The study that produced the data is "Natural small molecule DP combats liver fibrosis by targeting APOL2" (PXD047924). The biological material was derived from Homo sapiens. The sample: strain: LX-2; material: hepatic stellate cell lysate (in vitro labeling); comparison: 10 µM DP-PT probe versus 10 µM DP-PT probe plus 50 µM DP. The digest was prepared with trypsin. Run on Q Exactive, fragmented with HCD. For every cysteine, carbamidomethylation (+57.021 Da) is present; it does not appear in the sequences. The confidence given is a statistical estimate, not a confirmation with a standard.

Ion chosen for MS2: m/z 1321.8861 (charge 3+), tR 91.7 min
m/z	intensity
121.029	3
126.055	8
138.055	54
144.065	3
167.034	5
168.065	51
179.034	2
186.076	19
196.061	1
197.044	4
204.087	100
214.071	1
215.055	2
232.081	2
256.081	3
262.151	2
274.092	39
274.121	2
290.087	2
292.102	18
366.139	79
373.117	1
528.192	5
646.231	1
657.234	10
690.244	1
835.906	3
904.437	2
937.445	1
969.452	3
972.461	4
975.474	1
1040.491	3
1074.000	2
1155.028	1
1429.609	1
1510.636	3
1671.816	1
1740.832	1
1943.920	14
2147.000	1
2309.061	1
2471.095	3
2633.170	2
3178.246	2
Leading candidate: LCPDCPLLAPLNDSR, glycosylated (about 2223 Da of glycan, composition uncertain)
Conf.: strong
Next best: none
Neutral mass: 3962.636 Da
Labelled peaks: HexNAc fragment 138.055, HexNAc fragment 144.065, HexNAc-2H2O 168.065, HexNAc-H2O 186.076, HexNAc 204.087, y2 262.151, b2 274.121, HexHexNAc 366.139, internal CPD 373.117, Hex2HexNAc 528.192, b5 646.231, b8 969.452, Y1²⁺ 972.461, b9 1040.491, Y2²⁺ 1074.000, Y3²⁺ 1155.028, Y0 1740.832, Y1 1943.920, Y2 2147.000, Y3 2309.061, Y4 2471.095, Y5 2633.170